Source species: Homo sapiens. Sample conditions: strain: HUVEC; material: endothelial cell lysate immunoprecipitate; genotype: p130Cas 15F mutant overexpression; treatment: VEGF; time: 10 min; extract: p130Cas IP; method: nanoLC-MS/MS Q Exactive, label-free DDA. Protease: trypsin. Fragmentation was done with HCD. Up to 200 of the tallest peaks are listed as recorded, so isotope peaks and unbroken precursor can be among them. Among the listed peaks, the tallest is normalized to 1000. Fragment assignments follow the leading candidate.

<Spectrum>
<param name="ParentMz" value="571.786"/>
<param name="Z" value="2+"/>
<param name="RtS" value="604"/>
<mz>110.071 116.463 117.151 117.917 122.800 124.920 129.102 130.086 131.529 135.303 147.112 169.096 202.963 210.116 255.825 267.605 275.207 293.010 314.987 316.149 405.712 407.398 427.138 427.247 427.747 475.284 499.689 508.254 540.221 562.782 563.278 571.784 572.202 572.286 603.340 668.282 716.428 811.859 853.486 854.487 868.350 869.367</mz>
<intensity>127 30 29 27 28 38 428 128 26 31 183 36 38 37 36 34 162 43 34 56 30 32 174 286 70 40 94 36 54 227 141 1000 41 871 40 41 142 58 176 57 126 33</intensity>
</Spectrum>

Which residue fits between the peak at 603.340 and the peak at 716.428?
Here the gap is 113.088, a match for leucine or isoleucine (L/I) with its residue mass of 113.084.

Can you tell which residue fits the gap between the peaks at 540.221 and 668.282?
For a gap of 128.061, the match is glutamine (Q), with residue mass 128.059.

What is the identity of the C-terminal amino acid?
Lysine, symbol K.

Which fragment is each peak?
y1 +K at 147.112 | y2 +K at 275.207 | y4 +AE at 475.284 | y5 +Q at 603.340 | y6 +L at 716.428 | y7 +H at 853.486 | y7++ at 427.247 | b3 +C[Carbamidomethyl]Q[Deamidated]H at 427.138 | b4 +L at 540.221 | b5 +Q at 668.282 | b7 +AE at 868.350 | y1-H2O at 129.102 | y1-NH3 at 130.086 | parent-H2O++ at 562.782 | parent++ at 571.784 | internal Q[Deamidated]HLQ at 508.254 | Imm-H at 110.071 | y7++ iso1 at 427.747 | parent++ iso1 at 572.286 | y7 iso1 at 854.487

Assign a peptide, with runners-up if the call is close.
C[Carbamidomethyl]Q[Deamidated]HLQAEKK, very strong, 99%

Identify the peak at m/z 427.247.
What appears at m/z 427.247 is y7++, namely the last 7 residues (HLQAEKK), charge 2+.

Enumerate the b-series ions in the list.
b3, b4, b5 and b7.

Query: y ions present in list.
y1, y2, y4, y5, y6 and y7.

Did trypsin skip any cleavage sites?
1 in total, after K8.